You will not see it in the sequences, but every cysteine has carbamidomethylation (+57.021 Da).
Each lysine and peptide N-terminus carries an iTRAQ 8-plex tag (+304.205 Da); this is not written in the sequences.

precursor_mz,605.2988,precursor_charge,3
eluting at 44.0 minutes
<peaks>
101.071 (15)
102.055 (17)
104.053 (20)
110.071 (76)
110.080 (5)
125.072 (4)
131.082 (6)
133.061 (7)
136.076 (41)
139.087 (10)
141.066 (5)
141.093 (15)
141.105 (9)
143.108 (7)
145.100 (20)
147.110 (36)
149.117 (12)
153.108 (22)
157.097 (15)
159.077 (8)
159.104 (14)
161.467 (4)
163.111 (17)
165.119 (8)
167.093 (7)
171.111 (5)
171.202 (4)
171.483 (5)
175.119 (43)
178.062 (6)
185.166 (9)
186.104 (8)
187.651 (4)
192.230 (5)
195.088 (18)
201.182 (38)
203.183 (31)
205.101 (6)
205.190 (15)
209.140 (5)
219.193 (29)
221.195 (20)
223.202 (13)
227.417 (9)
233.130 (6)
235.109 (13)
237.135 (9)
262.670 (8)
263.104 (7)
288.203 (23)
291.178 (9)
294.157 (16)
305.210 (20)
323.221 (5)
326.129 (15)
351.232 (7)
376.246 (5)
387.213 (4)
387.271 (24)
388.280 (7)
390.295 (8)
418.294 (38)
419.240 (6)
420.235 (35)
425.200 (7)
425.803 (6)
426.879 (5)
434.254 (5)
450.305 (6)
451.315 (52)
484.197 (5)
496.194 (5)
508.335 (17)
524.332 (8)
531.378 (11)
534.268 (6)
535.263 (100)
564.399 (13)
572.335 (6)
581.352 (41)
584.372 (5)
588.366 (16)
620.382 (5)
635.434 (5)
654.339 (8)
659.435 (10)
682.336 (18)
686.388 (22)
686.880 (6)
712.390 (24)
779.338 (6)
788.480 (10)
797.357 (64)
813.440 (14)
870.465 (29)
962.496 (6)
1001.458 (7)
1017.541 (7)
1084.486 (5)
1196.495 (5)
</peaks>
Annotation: 535.263 b2; 110.071 H immonium; 797.357 b4; 175.119 y1; 581.352 y5; 420.235 b1; 870.465 y8; 387.271 y3; 712.390 y6; 288.203 y2; 305.210 cleaved tag; 104.053 M immonium; 682.336 b3; 294.157 GHV internal; 326.129 MGH internal; 813.440 y7; 291.178 y5(2+); 262.670 y4(2+); 524.332 y4; 654.339 a3; 425.200 MGHV internal; 1017.541 y9; 1001.458 b6; 779.338 b4-H2O; 1084.486 b7-H2O
First choice: DDFDFGTMGHVIR (high)
Precursor mass error: -1.4 ppm | Bond coverage: 12 of 12 | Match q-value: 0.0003 | Order not fixed by the main ion series: none

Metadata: Organism(s): Capra hircus. Sample details: strain: Anhui white goat; material: ovary; itraq mix: prepubertal and pubertal ovaries. The sample was digested using trypsin. These spectra were measured on Q Exactive HF.